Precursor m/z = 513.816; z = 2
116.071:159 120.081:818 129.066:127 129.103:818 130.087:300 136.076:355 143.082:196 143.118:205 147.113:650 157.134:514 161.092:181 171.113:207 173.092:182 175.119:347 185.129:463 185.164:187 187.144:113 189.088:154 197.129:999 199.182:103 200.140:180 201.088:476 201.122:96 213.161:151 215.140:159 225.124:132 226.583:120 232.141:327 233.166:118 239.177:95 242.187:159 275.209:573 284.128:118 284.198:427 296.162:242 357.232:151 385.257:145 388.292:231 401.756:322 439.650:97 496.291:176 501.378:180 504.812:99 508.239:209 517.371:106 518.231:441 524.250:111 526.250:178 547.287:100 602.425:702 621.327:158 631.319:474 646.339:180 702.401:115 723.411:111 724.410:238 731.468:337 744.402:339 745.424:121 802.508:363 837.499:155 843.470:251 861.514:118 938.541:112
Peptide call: (pyro)-QIAETLIKK [0.99]
Monoisotopic mass: 1025.6121 Da
Share of listed intensity explained: 40%
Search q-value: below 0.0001
Source protein: PsbP-like protein 1, chloroplastic (PPL1, P82538)
Position in protein: 141-149
Residues the ladder does not order: Q1-I2
What each peak is: 129.103 = y1-H2O | 130.087 = y1-NH3 | 147.113 = y1 | 197.129 = a2 | 225.124 = b2 | 275.209 = y2 | 296.162 = b3 | 357.232 = y6-H2O^2 | 388.292 = y3 | 401.756 = y7^2 | 501.378 = y4 | 504.812 = parent-H2O^2 | 508.239 = b5-H2O | 526.250 = b5 | 602.425 = y5 | 621.327 = b6-H2O | 731.468 = y6 | 802.508 = y7

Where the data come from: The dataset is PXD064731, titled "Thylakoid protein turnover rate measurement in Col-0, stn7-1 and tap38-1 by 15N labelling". The biological source of the sample is Arabidopsis thaliana. Conditions of this sample: strain: Col-0; genotype: wild type; treatment: 15N metabolic labelling. Digestion enzyme: trypsin. Run on Orbitrap Exploris 240, fragmented with HCD.